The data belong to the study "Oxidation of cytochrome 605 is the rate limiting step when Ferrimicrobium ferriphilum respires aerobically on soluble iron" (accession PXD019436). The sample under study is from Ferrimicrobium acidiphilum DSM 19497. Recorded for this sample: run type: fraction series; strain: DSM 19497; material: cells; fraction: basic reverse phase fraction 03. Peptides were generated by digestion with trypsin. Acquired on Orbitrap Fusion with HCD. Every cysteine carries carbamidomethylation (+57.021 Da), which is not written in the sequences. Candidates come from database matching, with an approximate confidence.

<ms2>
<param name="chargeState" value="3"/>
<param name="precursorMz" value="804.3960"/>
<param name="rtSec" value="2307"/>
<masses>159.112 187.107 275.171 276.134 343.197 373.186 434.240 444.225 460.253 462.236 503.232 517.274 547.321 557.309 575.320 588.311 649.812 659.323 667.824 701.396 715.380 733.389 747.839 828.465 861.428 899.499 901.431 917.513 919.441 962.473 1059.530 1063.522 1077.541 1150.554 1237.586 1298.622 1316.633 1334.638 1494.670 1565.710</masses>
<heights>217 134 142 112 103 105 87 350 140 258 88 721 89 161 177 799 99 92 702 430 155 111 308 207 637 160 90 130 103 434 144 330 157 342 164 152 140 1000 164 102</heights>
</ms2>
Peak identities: y(3) +GAK 275.171, y(5) +GQ 460.253, y(6) +G 517.274, y(7) +A 588.311, y(8) +L 701.396, y(9) +C 861.428, y(10) +T 962.473, y(11) +T 1063.522, y(12) +S 1150.554, y(13) +S 1237.586, y(14) +P 1334.638, y(14)++ 667.824, y(15) +C 1494.670, y(15)++ 747.839, y(16) +A 1565.710, b(2) +SV 187.107, b(5) +FGA 462.236, b(6) +I 575.320, b(8) +GT 733.389, b(10) +IA 917.513, b(11) +C 1077.541, y(14)-H2O 1316.633, b(4)-H2O 373.186, b(5)-H2O 444.225, b(6)-H2O 557.309, b(8)-H2O 715.380, b(9)-H2O 828.465, b(10)-H2O 899.499, b(11)-H2O 1059.530, a(2) 159.112, a(5) 434.240, a(6) 547.321, internal FGA 276.134, internal AIGT 343.197
Candidates:
1) SVFGAIGTIACPSSTTCLAGGQGAK, high
Monoisotopic mass: 2410.1621 Da; Share of listed intensity explained: 94%; Protein: Ycf48-like protein (hcf1361, A0A0D8FWB3)